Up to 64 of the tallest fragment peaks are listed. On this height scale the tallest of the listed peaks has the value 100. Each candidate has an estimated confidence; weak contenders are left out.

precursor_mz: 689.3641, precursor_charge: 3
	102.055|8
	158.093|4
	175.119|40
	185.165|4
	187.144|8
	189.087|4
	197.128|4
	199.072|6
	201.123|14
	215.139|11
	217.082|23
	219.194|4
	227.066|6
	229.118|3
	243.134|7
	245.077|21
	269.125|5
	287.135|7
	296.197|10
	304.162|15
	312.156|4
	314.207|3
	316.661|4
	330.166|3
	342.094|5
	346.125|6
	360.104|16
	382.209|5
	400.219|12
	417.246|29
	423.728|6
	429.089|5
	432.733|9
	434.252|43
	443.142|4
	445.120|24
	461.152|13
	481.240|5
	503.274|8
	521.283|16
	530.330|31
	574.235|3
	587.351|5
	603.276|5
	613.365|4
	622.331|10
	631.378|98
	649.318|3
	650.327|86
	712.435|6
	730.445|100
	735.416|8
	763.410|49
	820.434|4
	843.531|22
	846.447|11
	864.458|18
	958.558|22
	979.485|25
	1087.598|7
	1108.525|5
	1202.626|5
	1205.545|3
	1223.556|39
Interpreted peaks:
- y1+, 175.119
- y2+, 304.162
- y3+, 417.246
- y4+, 530.330
- y5+, 631.378
- y6+, 730.445
- y7+, 843.531
- y8+, 958.558
- y9+, 1087.598
- y10+, 1202.626
- b1+, 434.252
- b2+, 521.283
- b3+, 650.327
- b4+, 763.410
- b5+, 864.458
- b6+, 979.485
- b7+, 1108.525
- b8+, 1223.556
- y1-NH3+, 158.093
- y2-NH3+, 287.135
- y3-NH3+, 400.219
- y5-H2O+, 613.365
- y6-H2O+, 712.435
- b2-H2O+, 503.274
- b5-H2O+, 846.447
- b8-H2O+, 1205.545
- a3+, 622.331
- a4+, 735.416
- int LT-CO, 187.144
- int SE-CO, 189.087
- int LT-H2O, 197.128
- int SE-H2O, 199.072
- int VT, 201.123
- int LT, 215.139
- int SE, 217.082
- int DE-H2O, 227.066
- int DI, 229.118
- int EL, 243.134
- int DE, 245.077
- int IVT-H2O, 296.197
- int SEL-H2O, 312.156
- int IVT, 314.207
- int SEL, 330.166
- int DED-H2O, 342.094
- int TDE, 346.125
- int DED, 360.104
- int TDED, 461.152
- E immonium, 102.055
Candidate: [iTRAQ8plex]-ESELTDEDIVTILER [99%]
Modified residues: an iTRAQ 8-plex tag on the N-terminus
Elemental formula: C81[13C]7H148N21[15N]O34
Monoisotopic mass: 2065.0733 Da
Precursor error: -1.4 ppm
Explained intensity: 91%
Backbone bonds with an ion: 14 of 14
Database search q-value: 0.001
Order taken from the database: none

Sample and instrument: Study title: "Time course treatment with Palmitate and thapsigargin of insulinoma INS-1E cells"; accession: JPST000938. The sample was prepared from Rattus rattus. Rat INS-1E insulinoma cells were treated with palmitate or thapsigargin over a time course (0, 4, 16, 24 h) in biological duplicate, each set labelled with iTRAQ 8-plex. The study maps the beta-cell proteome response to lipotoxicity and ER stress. Experimental condition: material: INS-1E insulinoma cells; strain: INS-1E. The proteins underwent trypsin digestion. Which instrument and fragmentation? LTQ Orbitrap Velos and HCD.